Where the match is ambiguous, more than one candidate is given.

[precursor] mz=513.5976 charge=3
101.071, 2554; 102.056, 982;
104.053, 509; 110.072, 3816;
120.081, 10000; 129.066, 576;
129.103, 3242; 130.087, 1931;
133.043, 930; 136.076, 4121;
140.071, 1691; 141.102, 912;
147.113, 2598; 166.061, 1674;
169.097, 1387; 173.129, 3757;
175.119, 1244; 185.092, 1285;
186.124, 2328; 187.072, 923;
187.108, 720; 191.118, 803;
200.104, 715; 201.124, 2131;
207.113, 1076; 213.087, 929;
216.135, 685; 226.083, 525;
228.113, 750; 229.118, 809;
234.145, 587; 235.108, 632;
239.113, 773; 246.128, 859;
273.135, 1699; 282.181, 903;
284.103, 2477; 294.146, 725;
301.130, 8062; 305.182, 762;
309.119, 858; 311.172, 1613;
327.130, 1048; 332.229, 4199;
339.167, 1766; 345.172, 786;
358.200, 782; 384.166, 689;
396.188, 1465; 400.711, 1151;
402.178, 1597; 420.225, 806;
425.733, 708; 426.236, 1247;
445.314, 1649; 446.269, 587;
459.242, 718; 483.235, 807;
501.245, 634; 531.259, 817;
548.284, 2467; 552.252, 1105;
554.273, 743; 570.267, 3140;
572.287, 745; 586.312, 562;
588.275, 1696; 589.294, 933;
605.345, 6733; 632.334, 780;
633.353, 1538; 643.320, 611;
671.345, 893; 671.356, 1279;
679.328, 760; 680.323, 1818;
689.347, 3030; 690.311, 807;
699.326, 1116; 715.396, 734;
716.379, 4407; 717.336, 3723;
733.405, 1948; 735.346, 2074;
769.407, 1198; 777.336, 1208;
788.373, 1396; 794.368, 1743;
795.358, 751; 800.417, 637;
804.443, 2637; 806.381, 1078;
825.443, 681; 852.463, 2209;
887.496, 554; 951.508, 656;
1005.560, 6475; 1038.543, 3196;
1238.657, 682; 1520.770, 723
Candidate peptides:
1. YHTVSFAQC(+57.02)IK(+57.02)K (90%)
Calculated monoisotopic mass: 1537.7711 Da
Precursor error: -0.1 ppm
Measured neutral mass: 1537.771 Da
Order not shown by the fragments: none
Fragment ions: 101.071 [imm(Q)] | 110.072 [imm(H)] | 120.081 [imm(F)] | 129.103 [y1-H2O] | 130.087 [y1-NH3] | 133.043 [imm(C(cam))] | 136.076 [imm(Y)] | 147.113 [y1] | 169.097 [internal VS-H2O] | 173.129 [internal TV-CO] | 187.108 [internal VS] | 200.104 [internal AQ] | 201.124 [internal TV] | 207.113 [internal SF-CO] | 235.108 [internal SF] | 239.113 [internal HT] | 273.135 [a2] | 301.130 [b2] | 332.229 [y2] | 384.166 [b3-H2O] | 402.178 [b3] | 445.314 [y3] | 459.242 [y11 3+] | 483.235 [b4-H2O] | 501.245 [b4] | 570.267 [b5-H2O] | 588.275 [b5] | 605.345 [y4] | 716.379 [y5-NH3] | 717.336 [b6-H2O] | 733.405 [y5] | 735.346 [b6] | 788.373 [b7-H2O] | 804.443 [y6] | 806.381 [b7] | 951.508 [y7] | 1038.543 [y8] | 1238.657 [y10]

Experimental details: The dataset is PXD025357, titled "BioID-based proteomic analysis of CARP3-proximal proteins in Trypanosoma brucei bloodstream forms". Species sampled: Trypanosoma brucei. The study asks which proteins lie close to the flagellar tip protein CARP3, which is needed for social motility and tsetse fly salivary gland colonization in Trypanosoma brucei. Recorded for this sample: material: cells; time: bloodstream form. Protease for the digest: trypsin. The experiment used Q Exactive as its mass spectrometer. Multiply charged fragments may be listed at their singly charged m/z, since the data were charge-deconvoluted.